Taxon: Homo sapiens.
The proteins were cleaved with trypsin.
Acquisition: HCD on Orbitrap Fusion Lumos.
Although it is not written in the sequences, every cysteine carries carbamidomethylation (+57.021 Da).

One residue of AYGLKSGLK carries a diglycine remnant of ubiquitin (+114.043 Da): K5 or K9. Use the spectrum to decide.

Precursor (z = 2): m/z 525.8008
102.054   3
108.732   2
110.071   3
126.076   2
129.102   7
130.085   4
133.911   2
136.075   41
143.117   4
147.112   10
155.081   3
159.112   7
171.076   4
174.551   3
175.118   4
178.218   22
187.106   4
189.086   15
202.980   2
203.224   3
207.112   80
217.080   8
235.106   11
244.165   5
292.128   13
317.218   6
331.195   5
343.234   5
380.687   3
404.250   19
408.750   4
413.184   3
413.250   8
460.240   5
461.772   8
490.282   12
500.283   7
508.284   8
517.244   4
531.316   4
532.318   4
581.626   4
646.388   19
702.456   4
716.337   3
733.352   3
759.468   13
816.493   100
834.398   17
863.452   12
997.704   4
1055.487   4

The modification lies on K5, hence AYGLK(gg)SGLK. Take y1 at 147.112, y3 at 317.218 and y4 at 404.250: this evidence fits K5 and not K9.

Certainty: 99%
Explained peaks:
816.493 y7
207.112 a2
136.075 imm(Y)
646.388 y5
404.250 y4
292.128 b3
759.468 y6
490.282 y8^2+
235.106 b2
147.112 y1
413.250 int GLK(gg)
129.102 y1-H2O
500.283 int GLK(gg)S
317.218 y3
408.750 y7^2+
130.085 y1-NH3